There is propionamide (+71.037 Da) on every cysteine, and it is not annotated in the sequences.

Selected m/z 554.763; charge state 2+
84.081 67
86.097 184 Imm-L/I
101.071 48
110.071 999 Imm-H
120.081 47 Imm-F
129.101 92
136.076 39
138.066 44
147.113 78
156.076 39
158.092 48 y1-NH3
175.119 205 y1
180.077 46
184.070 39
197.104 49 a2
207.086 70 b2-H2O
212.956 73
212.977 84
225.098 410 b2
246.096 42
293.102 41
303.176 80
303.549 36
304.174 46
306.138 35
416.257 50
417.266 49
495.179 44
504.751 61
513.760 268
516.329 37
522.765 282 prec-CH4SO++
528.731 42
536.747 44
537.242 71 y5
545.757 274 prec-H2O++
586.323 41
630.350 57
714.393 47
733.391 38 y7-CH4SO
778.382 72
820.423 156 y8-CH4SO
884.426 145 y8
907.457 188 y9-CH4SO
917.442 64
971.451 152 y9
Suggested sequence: HSSFLM(+15.99)GASR
Posterior probability: 0.90
Competing matches: n/a
Chemical formula: C46H73N15O15S; Theoretical neutral mass: 1107.5131 Da; Matched intensity: 65%; Bond coverage: 4 of 9; Protein match: Solute carrier family 17 member 3 (SLC17A3, A0AAF6DLE1); Position in protein: 423-432; Organism: Bos taurus; Neutral mass: 1107.511 Da

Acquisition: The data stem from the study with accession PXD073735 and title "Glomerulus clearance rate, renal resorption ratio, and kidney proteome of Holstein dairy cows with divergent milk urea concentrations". Source species: Bos taurus. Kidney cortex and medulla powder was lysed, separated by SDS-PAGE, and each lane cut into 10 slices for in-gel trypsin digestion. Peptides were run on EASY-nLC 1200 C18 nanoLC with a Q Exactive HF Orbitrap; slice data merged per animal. Sample conditions: strain: German Holstein; material: kidney cortex and medulla; medium: total mixed ration, 15% crude protein. Enzyme used for proteolysis: trypsin. The mass spectrometer used for acquisition was Q Exactive HF.